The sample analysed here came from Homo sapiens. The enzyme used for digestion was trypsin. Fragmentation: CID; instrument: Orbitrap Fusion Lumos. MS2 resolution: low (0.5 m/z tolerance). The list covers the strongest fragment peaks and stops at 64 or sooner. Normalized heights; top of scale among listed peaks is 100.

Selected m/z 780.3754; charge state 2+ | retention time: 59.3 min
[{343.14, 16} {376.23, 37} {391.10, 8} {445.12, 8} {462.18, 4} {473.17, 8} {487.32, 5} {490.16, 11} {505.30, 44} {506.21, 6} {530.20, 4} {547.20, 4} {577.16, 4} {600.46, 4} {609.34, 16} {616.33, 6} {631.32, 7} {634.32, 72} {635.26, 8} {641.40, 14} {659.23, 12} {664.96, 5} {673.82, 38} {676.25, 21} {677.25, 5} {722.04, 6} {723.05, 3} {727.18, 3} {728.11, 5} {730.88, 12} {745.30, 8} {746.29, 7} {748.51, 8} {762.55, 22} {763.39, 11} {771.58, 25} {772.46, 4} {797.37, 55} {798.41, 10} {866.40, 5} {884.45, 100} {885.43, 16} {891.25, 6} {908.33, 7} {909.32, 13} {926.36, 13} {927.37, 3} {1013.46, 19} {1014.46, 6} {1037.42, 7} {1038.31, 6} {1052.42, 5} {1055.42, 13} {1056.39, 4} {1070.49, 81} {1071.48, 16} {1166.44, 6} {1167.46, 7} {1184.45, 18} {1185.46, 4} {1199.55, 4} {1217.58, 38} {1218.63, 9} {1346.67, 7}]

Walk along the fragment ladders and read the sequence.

Precursor m/z 780.3754 at 2+ works out to 1558.736 Da neutral mass.

The y series goes from the C-terminus, and its starting value is water plus a proton (19.018):
y1 376.23: +357.21 = K(+229.16)
y2 505.30: +129.07 = E
y3 634.32: +129.02 = E
y4 797.37: +163.05 = Y
y5 884.45: +87.08 = S
y6 1013.46: +129.01 = E
y7 1070.49: +57.03 = G
y8 1217.58: +147.09 = F
y9 1346.67: +129.09 = E
The whole peptide (MH+) lies 213.07 above the last y ion, matching a gap consistent with G + R, or N + V

We read the b series from the N-terminus, starting from a proton (1.007):
b? 343.14: +342.13 = a gap consistent with R + W
b? 490.16: +147.02 = F
b? 547.20: +57.04 = G
b? 676.25: +129.05 = E
b? 926.36: +250.11 = a gap consistent with H + L/I, or S + Y
b? 1055.42: +129.06 = E
b? 1184.45: +129.03 = E
From the last b ion to the whole peptide (MH+, less water): 357.28 = K(+229.16)

These steps get as far as (213.07 Da)EFGESYEEK(+229.16), leaving the gaps open.

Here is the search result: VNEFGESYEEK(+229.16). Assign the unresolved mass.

213.07 = VN (calculated 213.111)
Whole peptide: calculated 1558.735 Da, measured 1558.736.

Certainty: very high, 99%
Ions assigned:
| m/z | ion |
|---|---|
| 884.45 | y5 |
| 1070.49 | y7 |
| 634.32 | y3 |
| 797.37 | y4 |
| 505.30 | y2 |
| 1217.58 | y8 |
| 673.82 | y9 2+ |
| 376.23 | y1 |
| 771.58 | prec-H2O 2+ |
| 676.25 | b6 |
| 1013.46 | y6 |
| 1184.45 | b10 |
| 885.43 | y5 isotope |
| 343.14 | b3 |
| 609.34 | y8 2+ |
| 1071.48 | y7 isotope |
| 926.36 | b8 |
| 909.32 | b8-NH3 |
| 1055.42 | b9 |
| 730.88 | y10 2+ |
| 659.23 | b6-NH3 |
| 490.16 | b4 |
| 798.41 | y4 isotope |
| 1218.63 | y8 isotope |
| 473.17 | b4-NH3 |
| 635.26 | y3 isotope |
| 745.30 | b7-H2O |
| 908.33 | b8-H2O |
| 1346.67 | y9 |
| 1167.46 | b10-NH3 |
| 1037.42 | b9-H2O |
| 616.33 | y3-H2O |
| 1166.44 | b10-H2O |
| 506.21 | y2 isotope |
| 1014.46 | y6 isotope |
| 1052.42 | y7-H2O |
| 677.25 | b6 isotope |
| 487.32 | y2-H2O |
| 866.40 | y5-H2O |
| 1185.46 | b10 isotope |
| 462.18 | a4 |
| 1056.39 | b9 isotope |
| 547.20 | b5 |
| 530.20 | b5-NH3 |
| 1199.55 | y8-H2O |
| 927.37 | b8 isotope |